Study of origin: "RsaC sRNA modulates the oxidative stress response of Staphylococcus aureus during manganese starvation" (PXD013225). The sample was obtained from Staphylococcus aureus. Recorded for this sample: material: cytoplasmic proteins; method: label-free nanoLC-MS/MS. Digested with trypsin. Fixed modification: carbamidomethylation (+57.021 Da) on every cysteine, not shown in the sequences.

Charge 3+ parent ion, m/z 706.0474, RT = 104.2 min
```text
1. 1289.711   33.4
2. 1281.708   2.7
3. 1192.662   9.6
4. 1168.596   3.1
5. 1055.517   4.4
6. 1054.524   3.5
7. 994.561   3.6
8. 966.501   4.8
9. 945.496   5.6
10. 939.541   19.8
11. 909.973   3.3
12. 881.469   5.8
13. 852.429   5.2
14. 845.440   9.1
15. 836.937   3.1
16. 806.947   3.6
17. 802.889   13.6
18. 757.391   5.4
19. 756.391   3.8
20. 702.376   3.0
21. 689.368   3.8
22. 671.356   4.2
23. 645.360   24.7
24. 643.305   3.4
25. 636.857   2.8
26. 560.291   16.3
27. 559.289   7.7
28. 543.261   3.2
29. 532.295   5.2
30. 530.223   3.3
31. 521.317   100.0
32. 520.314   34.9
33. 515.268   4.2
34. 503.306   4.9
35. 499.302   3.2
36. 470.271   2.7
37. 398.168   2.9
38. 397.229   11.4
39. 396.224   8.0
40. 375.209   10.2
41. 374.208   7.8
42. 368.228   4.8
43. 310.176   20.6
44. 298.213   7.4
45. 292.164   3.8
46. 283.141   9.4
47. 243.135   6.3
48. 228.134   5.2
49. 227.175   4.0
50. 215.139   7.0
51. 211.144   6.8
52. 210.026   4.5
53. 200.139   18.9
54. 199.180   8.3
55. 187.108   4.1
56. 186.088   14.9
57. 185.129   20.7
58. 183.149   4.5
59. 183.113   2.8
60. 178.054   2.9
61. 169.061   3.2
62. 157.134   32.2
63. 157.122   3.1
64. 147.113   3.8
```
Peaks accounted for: y_1 +K = 147.11; y_2 +Y = 310.18; y_7 = 881.47; y_8 +L = 994.56; y_10 +PT = 1192.66; y_11 +P = 1289.71; y_11++ = 645.36; y_12++ +N = 702.38; y_15++ +GQT = 845.44; y_16++ +E = 909.97; y_17++ +L = 966.50; b_2 +AI = 185.13; b_3 +L = 298.21; y_2-H2O = 292.16; y_6-H2O++ = 375.21; y_11-NH3++ = 636.86; y_15-NH3++ = 836.94; a_2 = 157.13
Call: AILEGQTNPPTLNSEIKYK, almost certain, 99%
Modifications: none | Precursor error: -0.4 ppm | Share of listed intensity explained: 33% | Backbone bonds with an ion: 10 of 18 | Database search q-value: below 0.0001 | Order not shown by the fragments: A1-I2, G5-T7, P10-T11, N13-K17